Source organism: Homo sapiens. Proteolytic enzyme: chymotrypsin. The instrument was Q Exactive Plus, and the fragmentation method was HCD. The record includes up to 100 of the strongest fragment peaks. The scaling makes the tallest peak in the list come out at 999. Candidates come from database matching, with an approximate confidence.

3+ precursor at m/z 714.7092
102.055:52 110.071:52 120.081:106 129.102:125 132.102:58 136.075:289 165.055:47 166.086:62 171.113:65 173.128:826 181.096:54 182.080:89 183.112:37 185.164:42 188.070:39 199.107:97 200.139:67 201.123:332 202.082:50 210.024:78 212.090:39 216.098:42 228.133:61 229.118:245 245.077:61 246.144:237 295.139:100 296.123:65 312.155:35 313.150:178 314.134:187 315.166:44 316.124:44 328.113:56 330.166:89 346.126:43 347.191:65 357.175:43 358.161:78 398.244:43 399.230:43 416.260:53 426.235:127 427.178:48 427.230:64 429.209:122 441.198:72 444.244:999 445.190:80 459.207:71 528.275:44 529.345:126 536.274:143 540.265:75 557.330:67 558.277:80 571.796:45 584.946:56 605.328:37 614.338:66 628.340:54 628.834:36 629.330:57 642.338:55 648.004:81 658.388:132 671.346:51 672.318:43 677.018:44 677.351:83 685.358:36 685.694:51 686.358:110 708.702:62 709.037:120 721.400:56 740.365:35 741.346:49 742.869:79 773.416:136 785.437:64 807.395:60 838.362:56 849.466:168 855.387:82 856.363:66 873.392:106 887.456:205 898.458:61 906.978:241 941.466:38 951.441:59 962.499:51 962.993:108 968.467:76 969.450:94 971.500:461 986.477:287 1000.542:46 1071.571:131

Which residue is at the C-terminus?
L/I, that is, leucine or isoleucine.

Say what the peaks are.
132.102 → y1+
416.260 → y3+
529.345 → y4+
658.388 → y5+
773.416 → y6+
887.456 → y7+
1000.542 → y8+
1071.571 → y9+
721.400 → y12++
785.437 → y13++
849.466 → y14++
906.978 → y15++
971.500 → y16++
648.004 → y16+++
685.694 → y17+++
201.123 → b2+
330.166 → b3+
445.190 → b4+
536.274 → b9++
571.796 → b10++
628.340 → b11++
685.358 → b12++
742.869 → b13++
807.395 → b14++
399.230 → y3-NH3+
898.458 → y15-NH3++
962.499 → y16-H2O++
962.993 → y16-NH3++
183.112 → b2-H2O+
312.155 → b3-H2O+
427.178 → b4-H2O+
173.128 → a2+
708.702 → precursor-H2O+++
709.037 → precursor-NH3+++
102.055 → E immonium

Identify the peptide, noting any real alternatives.
SLEDQKRVDALNDEIRQL
P(correct): 99%
Likely interfering peptide: IDETVNSNIPTNL/2 at m/z 715.36, with b2+ 229.118, y2+ 246.144, y3+ 347.191, b3+ 358.161, y4+ 444.244, b4+ 459.207, y5+ 557.330, b5+ 558.277, b6+ 672.318, b8+ 873.392, b9+ 986.477